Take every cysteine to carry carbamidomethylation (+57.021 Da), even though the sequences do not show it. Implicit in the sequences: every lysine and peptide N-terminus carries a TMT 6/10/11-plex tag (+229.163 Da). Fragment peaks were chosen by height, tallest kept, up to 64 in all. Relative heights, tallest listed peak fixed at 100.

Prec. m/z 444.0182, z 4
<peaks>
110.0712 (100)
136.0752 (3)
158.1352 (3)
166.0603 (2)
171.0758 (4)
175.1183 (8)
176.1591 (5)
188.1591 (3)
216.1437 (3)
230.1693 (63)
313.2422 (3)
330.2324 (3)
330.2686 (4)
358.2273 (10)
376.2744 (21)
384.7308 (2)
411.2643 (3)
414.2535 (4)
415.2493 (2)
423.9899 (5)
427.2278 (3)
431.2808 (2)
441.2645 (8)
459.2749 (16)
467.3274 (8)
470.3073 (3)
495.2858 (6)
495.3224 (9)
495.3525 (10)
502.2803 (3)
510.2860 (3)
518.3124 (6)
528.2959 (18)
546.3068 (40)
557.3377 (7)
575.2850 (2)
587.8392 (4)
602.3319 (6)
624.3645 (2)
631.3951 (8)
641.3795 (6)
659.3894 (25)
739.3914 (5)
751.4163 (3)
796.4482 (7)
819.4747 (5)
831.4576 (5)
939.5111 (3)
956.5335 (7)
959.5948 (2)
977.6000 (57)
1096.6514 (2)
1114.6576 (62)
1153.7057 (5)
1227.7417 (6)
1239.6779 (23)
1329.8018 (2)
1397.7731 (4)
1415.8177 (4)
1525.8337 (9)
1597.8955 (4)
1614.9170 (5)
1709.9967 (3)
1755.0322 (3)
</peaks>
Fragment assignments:
mz,ion
110.0712,imm(H)
230.1693,tag ion
1114.6576,y5
977.6000,y4
546.3068,b3
659.3894,b4
376.2744,y1
528.2959,b3-H2O
459.2749,b2
358.2273,b1
495.3224,internal HK
467.3274,internal HK-CO
631.3951,a4
441.2645,b2-H2O
796.4482,b5
1227.7417,y6
602.3319,y3-H2O
518.3124,a3
641.3795,b4-H2O
1153.7057,b6
739.3914,internal HKED
1397.7731,b8
1415.8177,y8
330.2324,a1
959.5948,y4-H2O
624.3645,internal HKE
431.2808,a2
1096.6514,y5-H2O
Likeliest peptide: QTSIHKEDK
Probability correct: 99%
PTMs: only the fixed ones
Formula: C69[13C]12H136N17[15N]3O23
Monoisotopic mass: 1772.0401 Da
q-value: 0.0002
Protein: Paired amphipathic helix protein Sin3a (NEMVEDRAFT_v1g104010, A7S4D8)
Protein positions: 701-709
Taxon: Nematostella vectensis

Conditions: This one is from Nematostella vectensis. Recorded for this sample: material: decellularized mesoglea (extracellular matrix). The digesting enzyme was trypsin. Measurements were performed with Q Exactive as the instrument.